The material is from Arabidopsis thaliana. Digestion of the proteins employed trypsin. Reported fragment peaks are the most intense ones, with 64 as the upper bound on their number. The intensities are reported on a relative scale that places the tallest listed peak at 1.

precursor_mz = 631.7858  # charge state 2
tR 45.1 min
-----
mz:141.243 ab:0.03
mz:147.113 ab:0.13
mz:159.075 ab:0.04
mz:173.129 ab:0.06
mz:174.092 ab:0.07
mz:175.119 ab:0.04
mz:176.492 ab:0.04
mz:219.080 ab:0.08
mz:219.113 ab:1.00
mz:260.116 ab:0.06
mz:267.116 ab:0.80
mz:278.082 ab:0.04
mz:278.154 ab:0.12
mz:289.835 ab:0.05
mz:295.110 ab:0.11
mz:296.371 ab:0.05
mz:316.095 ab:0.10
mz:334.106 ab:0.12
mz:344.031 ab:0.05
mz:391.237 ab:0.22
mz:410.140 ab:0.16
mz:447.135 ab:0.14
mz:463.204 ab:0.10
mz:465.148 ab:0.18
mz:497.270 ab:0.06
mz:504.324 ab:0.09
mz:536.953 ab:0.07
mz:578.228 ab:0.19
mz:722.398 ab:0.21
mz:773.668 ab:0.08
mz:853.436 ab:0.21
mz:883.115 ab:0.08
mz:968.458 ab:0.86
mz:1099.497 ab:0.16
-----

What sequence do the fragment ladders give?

Since the precursor at m/z 631.7858 has charge 2+, its neutral mass is 1261.557 Da.

Start at 19.018 (water plus a proton) and follow the y series from the C-terminus:
y1 147.113: +128.095 = K
y2 278.154: +131.041 = M
y3 391.237: +113.083 = L/I
y4 504.324: +113.087 = L/I
y6 722.398: +218.074 = a gap, perhaps A + M(+15.99), or M + S
y7 853.436: +131.038 = M
y8 968.458: +115.022 = D
y9 1099.497: +131.039 = M
From the final y ion to the full peptide (MH+): 163.07 = Y

Stepping through the b ions from the N-terminus, beginning from a proton (1.007):
b2 295.110: +294.103 = a gap, perhaps F + M(+15.99), or M + Y
b3 410.140: +115.030 = D

Result: YMDM[gap 218.074]LLMK, incomplete where a mass is shown. Any L could be I.

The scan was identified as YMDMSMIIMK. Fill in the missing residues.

Gap 218.074 -> SM (218.073)
The peptide's calculated mass is 1261.558 Da.

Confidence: 99%
Fragment annotation: y1 at 147.113 | int MS at 219.080 | a2 at 267.116 | y2 at 278.154 | b2 at 295.110 | int DMS-H2O at 316.095 | int DMS at 334.106 | y3 at 391.237 | b3 at 410.140 | int MSMI at 463.204 | int MDMS at 465.148 | y4 at 504.324 | y6 at 722.398 | y7 at 853.436 | y8 at 968.458 | y9 at 1099.497